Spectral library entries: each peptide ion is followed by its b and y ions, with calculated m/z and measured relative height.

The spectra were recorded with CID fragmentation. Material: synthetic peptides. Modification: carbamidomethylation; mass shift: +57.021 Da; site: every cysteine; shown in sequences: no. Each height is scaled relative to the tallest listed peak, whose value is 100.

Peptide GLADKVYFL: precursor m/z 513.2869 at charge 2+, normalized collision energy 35
* 171.1128 -> 20 [b2]
* 242.1499 -> 8 [b3]
* 243.1396 -> 1 [b5++]
* 279.1703 -> 66 [y2]
* 335.2021 -> 1 [y5++]
* 357.1768 -> 7 [b4]
* 374.2054 -> 1 [b7++]
* 428.2342 -> 12 [y7++]
* 442.2336 -> 22 [y3]
* 447.7396 -> 34 [b8++]
* 485.2718 -> 11 [b5]
* 541.3021 -> 6 [y4]
* 584.3402 -> 31 [b6]
* 669.3970 -> 8 [y5]
* 747.4036 -> 86 [b7]
* 784.4240 -> 30 [y6]
* 855.4611 -> 99 [y7]
* 894.4720 -> 100 [b8]

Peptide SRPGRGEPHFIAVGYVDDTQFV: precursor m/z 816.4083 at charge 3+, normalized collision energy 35
* 265.1547 -> 5 [y2]
* 341.1932 -> 2 [b3]
* 370.6935 -> 2 [b7++]
* 393.2133 -> 2 [y3]
* 398.2146 -> 2 [b4]
* 487.7494 -> 5 [b9++]
* 554.3157 -> 1 [b5]
* 561.2836 -> 4 [b10++]
* 609.2878 -> 5 [y5]
* 611.3372 -> 3 [b6]
* 617.8256 -> 13 [b11++]
* 653.3442 -> 11 [b12++]
* 702.8784 -> 30 [b13++]
* 724.3148 -> 3 [y6]
* 731.3891 -> 12 [b14++]
* 740.3798 -> 5 [b7]
* 805.8961 -> 3 [y14++]
* 823.3832 -> 2 [y7]
* 837.4326 -> 1 [b8]
* 854.4225 -> 2 [y15++]
* 862.4550 -> 14 [b16++]
* 918.9438 -> 1 [y16++]
* 919.9684 -> 15 [b17++]
* 947.4545 -> 13 [y17++]
* 974.4915 -> 5 [b9]
* 977.4819 -> 30 [b18++]
* 986.4465 -> 1 [y8]
* 1028.0057 -> 18 [b19++]
* 1043.4680 -> 6 [y9]
* 1054.0157 -> 3 [y19++]
* 1092.0350 -> 100 [b20++]
* 1102.5422 -> 5 [y20++]
* 1121.5599 -> 1 [b10]
* 1142.5364 -> 3 [y10]
* 1165.5692 -> 13 [b21++]
* 1213.5735 -> 4 [y11]
* 1234.6439 -> 1 [b11]
* 1305.6810 -> 1 [b12]
* 1326.6576 -> 2 [y12]
* 1404.7495 -> 1 [b13]
* 1473.7261 -> 1 [y13]
* 1707.8376 -> 1 [y15]

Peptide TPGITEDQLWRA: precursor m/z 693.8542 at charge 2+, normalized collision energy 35
* 199.1077 -> 3 [b2]
* 246.1561 -> 11 [y2]
* 256.1292 -> 16 [b3]
* 369.2133 -> 21 [b4]
* 432.2354 -> 32 [y3]
* 459.2274 -> 1 [y7++]
* 470.2609 -> 6 [b5]
* 509.7513 -> 1 [y8++]
* 545.3195 -> 15 [y4]
* 566.2933 -> 1 [y9++]
* 594.8040 -> 5 [y10++]
* 599.3035 -> 17 [b6]
* 643.3304 -> 78 [y11++]
* 649.3304 -> 71 [b11++]
* 673.3780 -> 30 [y5]
* 714.3304 -> 14 [b7]
* 788.4050 -> 25 [y6]
* 842.3890 -> 2 [b8]
* 917.4476 -> 33 [y7]
* 955.4731 -> 9 [b9]
* 1018.4952 -> 100 [y8]
* 1131.5793 -> 10 [y9]
* 1141.5524 -> 4 [b10]
* 1188.6007 -> 18 [y10]
* 1285.6536 -> 1 [y11]

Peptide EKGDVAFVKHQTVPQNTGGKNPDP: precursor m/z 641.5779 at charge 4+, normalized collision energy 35
* 231.0975 -> 14 [y2]
* 258.1448 -> 3 [b2]
* 314.1585 -> 3 [y6++]
* 315.1663 -> 1 [b3]
* 325.5150 -> 1 [b9+++]
* 328.1503 -> 2 [y3]
* 342.6692 -> 2 [y7++]
* 371.2014 -> 2 [b10+++]
* 374.1872 -> 3 [b7++]
* 393.1931 -> 21 [y8++]
* 430.1932 -> 4 [b4]
* 442.1932 -> 14 [y4]
* 447.5701 -> 2 [b12+++]
* 450.2145 -> 4 [y9++]
* 480.5929 -> 10 [b13+++]
* 487.7689 -> 4 [b9++]
* 514.2438 -> 100 [y10++]
* 529.2617 -> 11 [b5]
* 530.5938 -> 13 [y15+++]
* 555.6300 -> 23 [b15+++]
* 562.7702 -> 41 [y11++]
* 570.2882 -> 16 [y5]
* 573.2921 -> 11 [y16+++]
* 593.6443 -> 25 [b16+++]
* 600.2988 -> 12 [b6]
* 606.3149 -> 35 [y17+++]
* 612.3044 -> 19 [y12++]
* 620.3276 -> 31 [b11++]
* 627.3097 -> 79 [y6]
* 627.3269 -> 79 [b17+++]
* 646.3340 -> 2 [b18+++]
* 679.0167 -> 9 [y19+++]
* 684.3311 -> 77 [y7]
* 708.0395 -> 2 [b20+++]
* 720.3857 -> 64 [b13++]
* 726.8575 -> 1 [y14++]
* 746.0538 -> 3 [b21+++]
* 750.3818 -> 3 [y21+++]
* 768.9121 -> 13 [b14++]
* 769.3890 -> 13 [y22+++]
* 785.3788 -> 16 [y8]
* 795.3870 -> 3 [y15++]
* 812.0873 -> 5 [y23+++]
* 816.7471 -> 17 [b23+++]
* 832.9414 -> 23 [b15++]
* 846.4356 -> 14 [b8]
* 859.4344 -> 4 [y16++]
* 889.9628 -> 5 [b16++]
* 899.4218 -> 11 [y9]
* 940.4867 -> 3 [b17++]
* 968.9974 -> 1 [b18++]
* 974.5306 -> 1 [b9]
* 982.5029 -> 2 [y18++]
* 997.5081 -> 5 [b19++]
* 1027.4803 -> 7 [y10]
* 1124.5331 -> 3 [y11]
* 1167.1035 -> 1 [b22++]
* 1239.6481 -> 1 [b11]

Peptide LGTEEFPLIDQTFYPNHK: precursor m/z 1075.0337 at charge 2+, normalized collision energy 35
* 398.2146 -> 1 [y3]
* 401.2031 -> 2 [b4]
* 495.2674 -> 25 [y4]
* 530.2457 -> 4 [b5]
* 658.3307 -> 15 [y5]
* 677.3141 -> 9 [b6]
* 688.3539 -> 1 [y11++]
* 736.8802 -> 6 [y12++]
* 774.3668 -> 2 [b7]
* 805.3992 -> 7 [y6]
* 810.4145 -> 12 [y13++]
* 874.9358 -> 6 [y14++]
* 887.4509 -> 8 [b8]
* 906.4468 -> 8 [y7]
* 939.4570 -> 5 [y15++]
* 989.9809 -> 5 [y16++]
* 1000.5350 -> 17 [b9]
* 1001.9809 -> 10 [b17++]
* 1018.4916 -> 10 [y17++]
* 1034.5054 -> 25 [y8]
* 1115.5619 -> 12 [b10]
* 1149.5323 -> 44 [y9]
* 1243.6205 -> 3 [b11]
* 1262.6165 -> 15 [y10]
* 1344.6682 -> 4 [b12]
* 1375.7004 -> 6 [y11]
* 1472.7533 -> 100 [y12]
* 1491.7366 -> 5 [b13]
* 1619.8217 -> 18 [y13]
* 1654.7999 -> 10 [b14]
* 1748.8643 -> 2 [y14]
* 1751.8527 -> 1 [b15]
* 1865.8956 -> 1 [b16]
* 1877.9069 -> 1 [y15]

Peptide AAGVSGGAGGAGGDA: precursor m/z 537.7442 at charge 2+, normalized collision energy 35
* 200.1030 -> 8 [b3]
* 205.0819 -> 7 [y2]
* 262.1034 -> 3 [y3]
* 299.1714 -> 55 [b4]
* 319.1248 -> 28 [y4]
* 386.2034 -> 74 [b5]
* 390.1619 -> 7 [y5]
* 443.2249 -> 20 [b6]
* 447.1834 -> 17 [y6]
* 500.2463 -> 13 [b7]
* 504.2049 -> 81 [y7]
* 571.2834 -> 49 [b8]
* 575.2420 -> 8 [y8]
* 628.3049 -> 15 [b9]
* 632.2634 -> 15 [y9]
* 685.3264 -> 7 [b10]
* 689.2849 -> 45 [y10]
* 756.3635 -> 53 [b11]
* 776.3170 -> 100 [y11]
* 813.3849 -> 12 [b12]
* 870.4064 -> 17 [b13]
* 875.3854 -> 3 [y12]
* 932.4068 -> 2 [y13]
* 985.4333 -> 20 [b14]

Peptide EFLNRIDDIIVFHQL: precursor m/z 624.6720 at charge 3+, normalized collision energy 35
* 199.1133 -> 1 [y3++]
* 260.1605 -> 2 [y2]
* 272.6476 -> 1 [y4++]
* 277.1183 -> 1 [b2]
* 322.1818 -> 9 [y5++]
* 330.6768 -> 1 [b5++]
* 378.7238 -> 17 [y6++]
* 387.2189 -> 1 [b6++]
* 390.2024 -> 2 [b3]
* 397.2194 -> 11 [y3]
* 435.2658 -> 3 [y7++]
* 444.7323 -> 2 [b7++]
* 502.2458 -> 8 [b8++]
* 504.2453 -> 2 [b4]
* 544.2878 -> 81 [y4]
* 550.2928 -> 28 [y9++]
* 558.7878 -> 35 [b9++]
* 606.8348 -> 29 [y10++]
* 615.3299 -> 6 [b10++]
* 643.3562 -> 100 [y5]
* 660.3464 -> 1 [b5]
* 664.8641 -> 40 [b11++]
* 684.8853 -> 2 [y11++]
* 738.3983 -> 6 [b12++]
* 741.9068 -> 4 [y12++]
* 756.4403 -> 52 [y6]
* 773.4304 -> 2 [b6]
* 798.4489 -> 12 [y13++]
* 806.9277 -> 11 [b13++]
* 869.5244 -> 2 [y7]
* 870.9570 -> 9 [b14++]
* 871.9830 -> 12 [y14++]
* 888.4574 -> 2 [b7]
* 984.5513 -> 2 [y8]
* 1003.4843 -> 6 [b8]
* 1099.5782 -> 24 [y9]
* 1116.5684 -> 17 [b9]
* 1212.6624 -> 5 [y10]
* 1229.6525 -> 3 [b10]
* 1328.7208 -> 1 [b11]
* 1475.7893 -> 1 [b12]

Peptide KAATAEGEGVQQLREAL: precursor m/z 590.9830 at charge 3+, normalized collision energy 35
* 200.1394 -> 1 [b2]
* 203.1390 -> 1 [y2]
* 222.1343 -> 1 [b5++]
* 271.1765 -> 1 [b3]
* 301.1870 -> 1 [y5++]
* 315.1663 -> 1 [b7++]
* 332.1816 -> 1 [y3]
* 365.2163 -> 1 [y6++]
* 372.2242 -> 1 [b4]
* 379.6876 -> 1 [b8++]
* 408.1983 -> 1 [b9++]
* 429.2456 -> 4 [y7++]
* 443.2613 -> 1 [b5]
* 457.7325 -> 6 [b10++]
* 478.7798 -> 1 [y8++]
* 488.2827 -> 9 [y4]
* 507.2906 -> 1 [y9++]
* 521.7618 -> 4 [b11++]
* 572.3038 -> 3 [b6]
* 600.3226 -> 1 [y11++]
* 601.3668 -> 5 [y5]
* 629.3253 -> 1 [b7]
* 642.3331 -> 12 [b13++]
* 664.8439 -> 1 [y12++]
* 700.3624 -> 1 [y13++]
* 720.3837 -> 16 [b14++]
* 729.4254 -> 5 [y6]
* 750.8863 -> 1 [y14++]
* 758.3679 -> 1 [b8]
* 784.9050 -> 45 [b15++]
* 815.3893 -> 2 [b9]
* 820.4235 -> 100 [b16++]
* 857.4839 -> 4 [y7]
* 914.4578 -> 4 [b10]
* 956.5524 -> 1 [y8]
* 1013.5738 -> 1 [y9]
* 1042.5164 -> 1 [b11]
* 1170.5750 -> 1 [b12]
* 1199.6378 -> 1 [y11]
* 1328.6804 -> 1 [y12]

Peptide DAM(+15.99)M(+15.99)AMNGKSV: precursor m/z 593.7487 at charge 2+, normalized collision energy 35
* 187.0713 -> 5 [b2]
* 205.1183 -> 22 [y2]
* 318.1627 -> 3 [y6++]
* 333.2133 -> 5 [y3]
* 334.1067 -> 6 [b3]
* 390.2347 -> 25 [y4]
* 427.1989 -> 3 [y8++]
* 481.1421 -> 8 [b4]
* 491.6932 -> 13 [b9++]
* 500.7166 -> 30 [y9++]
* 504.2776 -> 38 [y5]
* 535.2092 -> 100 [b10++]
* 536.2352 -> 87 [y10++]
* 552.1793 -> 34 [b5]
* 635.3181 -> 19 [y6]
* 683.2197 -> 44 [b6]
* 706.3552 -> 14 [y7]
* 797.2626 -> 20 [b7]
* 853.3906 -> 14 [y8]
* 854.2841 -> 16 [b8]
* 982.3791 -> 43 [b9]
* 1000.4260 -> 3 [y9]
* 1069.4111 -> 6 [b10]
* 1071.4631 -> 1 [y10]

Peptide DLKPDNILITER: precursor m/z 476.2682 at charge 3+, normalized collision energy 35
* 152.5844 -> 1 [y2++]
* 175.1190 -> 1 [y1]
* 203.1082 -> 1 [y3++]
* 229.1183 -> 1 [b2]
* 259.6503 -> 9 [y4++]
* 285.1501 -> 1 [b5++]
* 304.1616 -> 5 [y2]
* 316.1923 -> 26 [y5++]
* 342.1716 -> 2 [b6++]
* 357.2133 -> 5 [b3]
* 372.7343 -> 2 [y6++]
* 398.7136 -> 39 [b7++]
* 405.2092 -> 37 [y3]
* 455.2556 -> 100 [b8++]
* 518.2933 -> 88 [y4]
* 535.7957 -> 1 [y9++]
* 562.3215 -> 7 [b10++]
* 569.2930 -> 1 [b5]
* 599.8431 -> 5 [y10++]
* 626.8428 -> 1 [b11++]
* 631.3774 -> 44 [y5]
* 683.3359 -> 25 [b6]
* 744.4614 -> 1 [y6]
* 796.4199 -> 47 [b7]
* 909.5040 -> 11 [b8]
* 1022.5881 -> 1 [b9]

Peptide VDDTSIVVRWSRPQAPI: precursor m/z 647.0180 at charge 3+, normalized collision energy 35
* 215.1026 -> 5 [b2]
* 229.1547 -> 15 [y2]
* 300.1918 -> 2 [y3]
* 330.1296 -> 3 [b3]
* 341.2057 -> 1 [y6++]
* 384.7218 -> 1 [y7++]
* 428.2504 -> 1 [y4]
* 431.1772 -> 4 [b4]
* 493.2693 -> 3 [b9++]
* 518.2093 -> 4 [b5]
* 525.3031 -> 4 [y5]
* 555.8120 -> 8 [y9++]
* 586.3090 -> 4 [b10++]
* 605.3462 -> 12 [y10++]
* 629.8250 -> 18 [b11++]
* 654.8804 -> 19 [y11++]
* 681.4042 -> 4 [y6]
* 707.8755 -> 4 [b12++]
* 711.4224 -> 22 [y12++]
* 730.3618 -> 2 [b7]
* 754.9384 -> 17 [y13++]
* 768.4363 -> 6 [y7]
* 805.4623 -> 22 [y14++]
* 820.4312 -> 9 [b14++]
* 829.4302 -> 2 [b8]
* 855.9497 -> 100 [b15++]
* 862.9758 -> 97 [y15++]
* 904.4761 -> 4 [b16++]
* 920.4892 -> 36 [y16++]
* 954.5156 -> 3 [y8]
* 985.5313 -> 1 [b9]
* 1110.6167 -> 1 [y9]
* 1171.6106 -> 1 [b10]